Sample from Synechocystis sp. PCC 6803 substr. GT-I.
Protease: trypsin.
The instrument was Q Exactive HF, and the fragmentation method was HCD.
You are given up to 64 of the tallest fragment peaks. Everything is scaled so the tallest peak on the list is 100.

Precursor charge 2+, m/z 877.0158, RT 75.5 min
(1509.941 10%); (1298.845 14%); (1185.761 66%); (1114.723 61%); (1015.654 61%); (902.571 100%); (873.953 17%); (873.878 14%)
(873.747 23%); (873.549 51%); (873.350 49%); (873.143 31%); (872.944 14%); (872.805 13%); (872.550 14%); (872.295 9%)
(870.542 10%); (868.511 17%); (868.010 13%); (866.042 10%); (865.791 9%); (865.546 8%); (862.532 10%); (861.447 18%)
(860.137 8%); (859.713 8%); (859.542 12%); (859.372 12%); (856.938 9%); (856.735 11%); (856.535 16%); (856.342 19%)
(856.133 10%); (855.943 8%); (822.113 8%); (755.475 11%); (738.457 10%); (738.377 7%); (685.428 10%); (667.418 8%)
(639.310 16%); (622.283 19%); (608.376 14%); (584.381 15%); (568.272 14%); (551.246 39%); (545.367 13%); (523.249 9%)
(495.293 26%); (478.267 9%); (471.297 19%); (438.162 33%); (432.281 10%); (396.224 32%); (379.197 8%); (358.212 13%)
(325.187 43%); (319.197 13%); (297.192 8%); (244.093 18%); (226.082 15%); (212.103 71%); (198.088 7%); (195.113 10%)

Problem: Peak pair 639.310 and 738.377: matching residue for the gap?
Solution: Observed difference: 99.067. Matching residue: valine (V). Residue mass: 99.068.

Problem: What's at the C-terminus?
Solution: K (lysine).

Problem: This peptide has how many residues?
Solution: Length: 16 residues.

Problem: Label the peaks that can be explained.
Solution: 319.197 is y3, 432.281 is y4, 545.367 is y5, 902.571 is y8, 1015.654 is y9, 1114.723 is y10, 1185.761 is y11, 1298.845 is y12, 1509.941 is y14, 755.475 is y14^2, 244.093 is b2, 568.272 is b5, 639.310 is b6, 738.377 is b7, 584.381 is y11-H2O^2, 226.082 is b2-H2O, 438.162 is b4-NH3, 551.246 is b5-NH3, 622.283 is b6-NH3, 868.010 is precursor-H2O^2, 868.511 is precursor-NH3^2, 212.103 is int. PN, 325.187 is int. PNL, 358.212 is int. IPF, 396.224 is int. PNLA, 471.297 is int. IPFI, 495.293 is int. PNLAV, 608.376 is int. PNLAVI, 685.428 is int. PFILLT

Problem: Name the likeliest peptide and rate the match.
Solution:
#1 QDPNLAVIPFILLTAK - 0.99

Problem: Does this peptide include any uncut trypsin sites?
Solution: No.

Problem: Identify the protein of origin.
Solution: histidine kinase (sll1555, P74288), residues 69 to 84.